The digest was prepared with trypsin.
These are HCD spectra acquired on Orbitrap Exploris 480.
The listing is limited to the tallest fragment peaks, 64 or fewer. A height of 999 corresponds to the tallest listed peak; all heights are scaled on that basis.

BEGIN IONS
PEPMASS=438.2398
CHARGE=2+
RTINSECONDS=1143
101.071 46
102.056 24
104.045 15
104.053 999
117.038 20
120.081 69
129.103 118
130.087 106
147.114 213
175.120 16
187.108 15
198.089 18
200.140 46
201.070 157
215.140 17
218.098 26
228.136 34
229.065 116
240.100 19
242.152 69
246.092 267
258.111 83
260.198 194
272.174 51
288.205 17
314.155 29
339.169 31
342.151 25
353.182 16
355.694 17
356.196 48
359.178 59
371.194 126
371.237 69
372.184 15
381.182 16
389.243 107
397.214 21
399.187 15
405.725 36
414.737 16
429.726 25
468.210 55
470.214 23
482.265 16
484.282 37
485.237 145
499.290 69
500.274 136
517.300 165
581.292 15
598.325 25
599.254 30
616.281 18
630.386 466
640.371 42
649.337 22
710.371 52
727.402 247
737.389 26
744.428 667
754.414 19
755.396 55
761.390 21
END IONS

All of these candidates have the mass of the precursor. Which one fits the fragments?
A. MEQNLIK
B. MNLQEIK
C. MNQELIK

B, which is MNLQEIK.

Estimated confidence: confident, 99%
Explained peaks:
imm(Q) 101.071
imm(E) 102.056
imm(M) 104.053
y_1-H2O+ 129.103
y_1-NH3+ 130.087
y_1+ 147.114
internal-NL-CO 200.140
a_2+ 218.098
internal-NL 228.136
b_2-NH3+ 229.065
internal-QE-H2O 240.100
internal-LQ 242.152
b_2+ 246.092
internal-QE 258.111
y_2+ 260.198
b_3-NH3+ 342.151
internal-LQE-H2O 353.182
internal-NLQ 356.196
b_3+ 359.178
internal-LQE 371.194
y_3+ 389.243
prec-NH3++ 429.726
b_4-NH3+ 470.214
internal-LQEI 484.282
internal-NLQE 485.237
y_4-H2O+ 499.290
y_4-NH3+ 500.274
y_4+ 517.300
b_5-NH3+ 599.254
b_5+ 616.281
y_5+ 630.386
y_6-NH3+ 727.402
y_6+ 744.428